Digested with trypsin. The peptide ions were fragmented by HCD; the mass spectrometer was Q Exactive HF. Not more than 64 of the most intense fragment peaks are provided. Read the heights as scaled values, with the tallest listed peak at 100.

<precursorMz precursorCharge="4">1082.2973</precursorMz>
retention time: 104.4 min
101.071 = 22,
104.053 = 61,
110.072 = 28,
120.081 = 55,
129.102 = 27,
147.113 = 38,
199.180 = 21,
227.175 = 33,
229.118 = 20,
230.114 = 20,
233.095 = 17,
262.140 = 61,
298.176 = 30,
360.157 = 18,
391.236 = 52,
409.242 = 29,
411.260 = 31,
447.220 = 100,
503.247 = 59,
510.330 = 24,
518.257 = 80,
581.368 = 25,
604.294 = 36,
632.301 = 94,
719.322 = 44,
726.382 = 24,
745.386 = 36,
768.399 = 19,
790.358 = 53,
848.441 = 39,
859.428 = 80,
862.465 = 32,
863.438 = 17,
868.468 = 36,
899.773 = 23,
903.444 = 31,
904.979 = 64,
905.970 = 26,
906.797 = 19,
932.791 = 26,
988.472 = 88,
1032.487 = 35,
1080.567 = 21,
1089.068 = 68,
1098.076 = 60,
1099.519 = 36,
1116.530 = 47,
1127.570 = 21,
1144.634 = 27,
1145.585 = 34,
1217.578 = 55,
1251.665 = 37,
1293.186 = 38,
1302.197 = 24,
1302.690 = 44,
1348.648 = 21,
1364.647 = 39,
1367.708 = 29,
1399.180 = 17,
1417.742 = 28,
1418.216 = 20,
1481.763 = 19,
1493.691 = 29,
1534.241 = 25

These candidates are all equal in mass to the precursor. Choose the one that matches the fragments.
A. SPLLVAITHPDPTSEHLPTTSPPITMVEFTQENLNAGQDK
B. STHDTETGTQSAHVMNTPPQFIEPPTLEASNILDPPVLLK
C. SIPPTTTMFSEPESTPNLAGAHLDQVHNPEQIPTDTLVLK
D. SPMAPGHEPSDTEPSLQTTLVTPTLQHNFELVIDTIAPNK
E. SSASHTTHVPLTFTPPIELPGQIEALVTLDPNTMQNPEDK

Final answer: A, SPLLVAITHPDPTSEHLPTTSPPITMVEFTQENLNAGQDK. Matching the b and y ions to the spectrum gives 25 for A, 1 for B, 2 for C, 1 for D and 3 for E.

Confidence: 99%
Peaks accounted for: 101.07 -> imm Q, 104.05 -> imm M, 110.07 -> imm H, 120.08 -> imm F, 129.10 -> y1-H2O, 147.11 -> y1, 199.18 -> int LL-CO, 227.18 -> int LL, 229.12 -> int VE, 230.11 -> int TQ, 233.10 -> int TM, 262.14 -> y2, 298.18 -> b3, 360.16 -> int MVE, 409.24 -> int PPIT, 411.26 -> b4, 447.22 -> y4, 510.33 -> b5, 518.26 -> y5, 581.37 -> b6, 632.30 -> y6, 745.39 -> y7, 848.44 -> b16 2+, 859.43 -> y8, 868.47 -> b25 3+, 904.98 -> b17 2+, 988.47 -> y9, 1089.07 -> b21-H2O 2+, 1098.08 -> b21 2+, 1116.53 -> y10, 1144.63 -> b11, 1217.58 -> y11, 1251.67 -> b24 2+, 1293.19 -> b25-H2O 2+, 1302.20 -> b25 2+, 1302.69 -> b25 2+ iso1, 1364.65 -> y12, 1367.71 -> b26 2+, 1481.76 -> b28 2+, 1493.69 -> y13, 1534.24 -> y28-H2O 2+